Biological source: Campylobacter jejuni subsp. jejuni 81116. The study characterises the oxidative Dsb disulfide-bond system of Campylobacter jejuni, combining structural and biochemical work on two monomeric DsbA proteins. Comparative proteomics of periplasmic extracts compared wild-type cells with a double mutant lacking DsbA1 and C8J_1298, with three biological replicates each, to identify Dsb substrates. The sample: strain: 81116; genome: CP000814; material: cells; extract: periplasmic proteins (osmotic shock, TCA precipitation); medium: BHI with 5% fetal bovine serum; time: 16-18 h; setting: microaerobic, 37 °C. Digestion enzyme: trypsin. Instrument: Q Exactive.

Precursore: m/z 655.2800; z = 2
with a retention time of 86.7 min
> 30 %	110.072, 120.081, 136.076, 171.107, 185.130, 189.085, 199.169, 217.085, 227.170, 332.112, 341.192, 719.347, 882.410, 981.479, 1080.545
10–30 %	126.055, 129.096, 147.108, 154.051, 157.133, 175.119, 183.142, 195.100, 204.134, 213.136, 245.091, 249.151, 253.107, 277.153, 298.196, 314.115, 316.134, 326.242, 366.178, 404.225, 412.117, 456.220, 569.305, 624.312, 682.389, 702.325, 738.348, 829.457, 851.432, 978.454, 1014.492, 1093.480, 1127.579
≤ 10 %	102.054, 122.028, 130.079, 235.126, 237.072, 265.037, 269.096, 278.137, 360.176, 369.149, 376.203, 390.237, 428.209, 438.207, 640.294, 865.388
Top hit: SEDC(mmts)FILDHGK (99%)
Monoisotopic mass: 1308.5479 Da | Explained intensity: 29% | Backbone bonds with an ion: 8 of 10 | From protein: Gelsolin (GSN, Q3SX14) | Location: 277-287 | Species: Bos taurus | Measured neutral mass: 1308.545 Da | Order not shown by the fragments: S1-E2, G10-K11
Peak assignments: y(2) +GK at 204.134 | y(3) +H at 341.192 | y(4) +D at 456.220 | y(5) +L at 569.305 | y(6) +I at 682.389 | y(7) +F at 829.457 | y(8) +C(mmts) at 978.454 | y(9) +D at 1093.480 | b(2) +SE at 217.085 | b(3) +D at 332.112 | y(4)-H2O at 438.207 | a(2) at 189.085 | int. LDH at 366.178 | imm E at 102.054 | imm H at 110.072 | imm F at 120.081